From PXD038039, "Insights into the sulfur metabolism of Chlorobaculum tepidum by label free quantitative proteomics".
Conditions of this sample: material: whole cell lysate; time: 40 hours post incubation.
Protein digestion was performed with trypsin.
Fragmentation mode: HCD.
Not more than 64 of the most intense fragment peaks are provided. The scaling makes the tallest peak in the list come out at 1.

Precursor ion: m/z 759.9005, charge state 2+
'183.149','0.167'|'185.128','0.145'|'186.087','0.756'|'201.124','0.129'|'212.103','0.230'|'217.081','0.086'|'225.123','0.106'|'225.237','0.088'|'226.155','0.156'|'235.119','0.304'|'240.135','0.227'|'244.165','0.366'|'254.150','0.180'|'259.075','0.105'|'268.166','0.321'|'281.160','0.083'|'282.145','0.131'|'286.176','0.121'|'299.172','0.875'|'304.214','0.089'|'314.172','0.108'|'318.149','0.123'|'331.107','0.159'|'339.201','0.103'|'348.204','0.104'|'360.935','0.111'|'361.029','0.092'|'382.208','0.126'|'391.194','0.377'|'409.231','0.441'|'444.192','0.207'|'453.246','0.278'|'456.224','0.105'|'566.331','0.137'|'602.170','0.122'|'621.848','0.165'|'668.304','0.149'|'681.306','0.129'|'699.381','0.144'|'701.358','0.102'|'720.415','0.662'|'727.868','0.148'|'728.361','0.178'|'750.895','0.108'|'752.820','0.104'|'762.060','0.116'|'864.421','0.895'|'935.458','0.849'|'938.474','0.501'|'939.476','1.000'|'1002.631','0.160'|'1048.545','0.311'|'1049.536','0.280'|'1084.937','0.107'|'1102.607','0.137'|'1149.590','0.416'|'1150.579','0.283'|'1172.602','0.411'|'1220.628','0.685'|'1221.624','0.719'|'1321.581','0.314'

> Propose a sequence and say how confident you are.
NAIATIAPVYNTDR (confidence 0.99)

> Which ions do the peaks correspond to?
186.087 b2, 268.166 int(APV), 281.160 b3-18, 282.145 b3-17, 286.176 int(IAT), 299.172 b3, 391.194 y3, 453.246 b5-18, 566.331 b6-18, 668.304 y5, 750.895 prec-18(2+), 864.421 y7, 935.458 y8, 1048.545 y9, 1149.590 y10, 1220.628 y11, 1221.624 y11 isotope

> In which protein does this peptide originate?
Glycogen phosphorylase family protein (CT1596, Q8KC30), residues 678 to 691.